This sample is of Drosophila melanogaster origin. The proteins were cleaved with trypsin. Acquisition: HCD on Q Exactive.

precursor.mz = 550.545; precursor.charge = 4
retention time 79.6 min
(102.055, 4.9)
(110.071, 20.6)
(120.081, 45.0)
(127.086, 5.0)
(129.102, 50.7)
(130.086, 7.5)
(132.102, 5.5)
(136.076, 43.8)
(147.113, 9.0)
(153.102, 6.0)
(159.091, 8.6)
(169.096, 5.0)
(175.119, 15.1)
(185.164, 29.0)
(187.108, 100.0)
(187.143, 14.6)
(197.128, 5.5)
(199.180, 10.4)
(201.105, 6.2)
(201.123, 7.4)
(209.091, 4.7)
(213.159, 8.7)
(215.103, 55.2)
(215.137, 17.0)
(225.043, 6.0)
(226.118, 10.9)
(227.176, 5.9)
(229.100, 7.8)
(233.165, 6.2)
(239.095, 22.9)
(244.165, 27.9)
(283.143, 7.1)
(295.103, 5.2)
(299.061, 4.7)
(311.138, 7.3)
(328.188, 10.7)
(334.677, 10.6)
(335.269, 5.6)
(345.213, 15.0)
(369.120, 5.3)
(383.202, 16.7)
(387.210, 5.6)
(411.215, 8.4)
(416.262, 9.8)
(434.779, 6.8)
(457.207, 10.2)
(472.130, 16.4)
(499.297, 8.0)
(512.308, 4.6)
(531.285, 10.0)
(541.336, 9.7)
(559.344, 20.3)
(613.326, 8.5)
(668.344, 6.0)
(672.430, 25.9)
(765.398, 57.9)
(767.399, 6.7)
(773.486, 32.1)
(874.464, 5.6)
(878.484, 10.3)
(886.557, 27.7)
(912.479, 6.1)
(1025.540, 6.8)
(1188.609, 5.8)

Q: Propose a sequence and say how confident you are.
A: VLDKPMLDVYFLPHDLQR
Posterior probability: 99%

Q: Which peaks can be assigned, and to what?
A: 110.071 immonium H; 120.081 immonium F; 136.076 immonium Y; 175.119 y1; 185.164 a2; 213.159 b2; 328.188 b3; 334.677 y5++; 383.202 y6++; 416.262 y3; 457.207 internal PMLD; 531.285 y4; 668.344 y5; 765.398 y6; 878.484 y7; 912.479 b8; 1025.540 y8; 1188.609 y9